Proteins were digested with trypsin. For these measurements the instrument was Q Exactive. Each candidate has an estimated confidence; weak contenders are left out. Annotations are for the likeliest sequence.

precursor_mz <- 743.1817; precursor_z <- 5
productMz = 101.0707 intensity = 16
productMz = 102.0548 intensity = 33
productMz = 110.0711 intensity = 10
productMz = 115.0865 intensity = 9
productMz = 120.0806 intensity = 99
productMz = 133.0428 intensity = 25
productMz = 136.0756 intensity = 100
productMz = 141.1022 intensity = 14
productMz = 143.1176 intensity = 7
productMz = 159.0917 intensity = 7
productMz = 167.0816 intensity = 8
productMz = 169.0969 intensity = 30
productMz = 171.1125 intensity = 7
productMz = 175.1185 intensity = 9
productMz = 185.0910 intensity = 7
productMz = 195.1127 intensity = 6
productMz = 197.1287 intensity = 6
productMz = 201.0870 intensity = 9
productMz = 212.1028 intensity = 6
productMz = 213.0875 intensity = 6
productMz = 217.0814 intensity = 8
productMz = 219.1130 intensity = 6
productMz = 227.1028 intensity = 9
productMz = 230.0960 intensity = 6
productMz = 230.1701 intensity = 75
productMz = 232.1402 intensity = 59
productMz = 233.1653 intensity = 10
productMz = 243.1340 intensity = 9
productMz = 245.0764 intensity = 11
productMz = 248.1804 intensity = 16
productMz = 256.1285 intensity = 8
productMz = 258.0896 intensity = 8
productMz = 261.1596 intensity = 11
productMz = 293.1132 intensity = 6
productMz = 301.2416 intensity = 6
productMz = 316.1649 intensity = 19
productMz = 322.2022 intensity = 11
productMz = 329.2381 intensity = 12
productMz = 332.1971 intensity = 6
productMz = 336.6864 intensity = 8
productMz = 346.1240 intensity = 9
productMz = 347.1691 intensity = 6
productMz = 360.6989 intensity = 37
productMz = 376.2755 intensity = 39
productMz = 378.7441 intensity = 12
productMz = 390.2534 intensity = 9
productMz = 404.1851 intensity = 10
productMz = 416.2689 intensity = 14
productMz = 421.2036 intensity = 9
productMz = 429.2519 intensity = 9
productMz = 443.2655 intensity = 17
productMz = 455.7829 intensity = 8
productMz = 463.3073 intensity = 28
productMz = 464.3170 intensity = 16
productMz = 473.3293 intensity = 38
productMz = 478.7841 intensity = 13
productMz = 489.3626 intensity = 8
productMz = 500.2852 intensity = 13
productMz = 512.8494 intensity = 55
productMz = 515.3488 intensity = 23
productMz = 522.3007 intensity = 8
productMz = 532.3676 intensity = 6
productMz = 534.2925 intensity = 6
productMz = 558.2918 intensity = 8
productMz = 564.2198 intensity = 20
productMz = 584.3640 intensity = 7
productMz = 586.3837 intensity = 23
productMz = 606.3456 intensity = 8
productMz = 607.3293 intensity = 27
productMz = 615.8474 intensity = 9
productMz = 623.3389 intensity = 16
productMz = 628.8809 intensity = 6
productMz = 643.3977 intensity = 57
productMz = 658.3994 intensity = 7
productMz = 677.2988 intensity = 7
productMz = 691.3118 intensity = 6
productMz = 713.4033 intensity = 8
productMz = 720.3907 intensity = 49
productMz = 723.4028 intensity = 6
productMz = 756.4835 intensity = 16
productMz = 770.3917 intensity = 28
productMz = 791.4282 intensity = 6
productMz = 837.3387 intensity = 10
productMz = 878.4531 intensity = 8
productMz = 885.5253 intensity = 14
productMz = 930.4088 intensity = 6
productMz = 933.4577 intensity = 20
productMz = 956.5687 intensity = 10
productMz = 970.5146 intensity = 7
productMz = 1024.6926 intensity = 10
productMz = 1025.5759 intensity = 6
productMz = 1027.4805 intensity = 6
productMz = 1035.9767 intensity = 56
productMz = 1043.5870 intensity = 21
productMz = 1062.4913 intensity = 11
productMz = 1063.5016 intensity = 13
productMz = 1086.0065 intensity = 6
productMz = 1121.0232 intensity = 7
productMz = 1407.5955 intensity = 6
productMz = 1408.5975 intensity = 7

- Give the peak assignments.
  immonium Q 101.07, immonium E 102.05, immonium F 120.08, immonium C(cam) 133.04, immonium Y 136.08, y1 175.12, intact tag 230.17, y2 232.14, int. ASP 256.13, a1 301.24, int. PAF 316.16, b1 329.24, int. AFL 332.20, y3 347.17, y4 404.19, b2 416.27, int. PAFL 429.25, int. PAFLA 500.29, b3 515.35, y5 564.22, int. PEK(tmt) 584.36, b4 643.40, y6 677.30, int. PEK(tmt)E 713.40, b5 756.48, y7 837.34, b6 885.53, b7 956.57, b8-H2O 1025.58, y15-NH3++ 1027.48, y15++ 1035.98, b8 1043.59, y17++ 1121.02

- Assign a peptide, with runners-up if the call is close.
    (tmt)-VSVQLEASPAFLAVPEK(tmt)EQETYC(cam)IC(cam)GN(deam)GR | 99%

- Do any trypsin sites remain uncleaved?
  Cleavage was missed after K17, for a total of 1.

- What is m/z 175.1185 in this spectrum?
  Ion: y1. m/z: 175.1185. Corresponds to the last residue (R), charge 1+.

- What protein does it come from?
  Alpha-2-macroglobulin (A2M, Q7SIH1), residues 826 to 854.

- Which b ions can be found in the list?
  b1, b2, b3, b4, b5, b6, b7 and b8.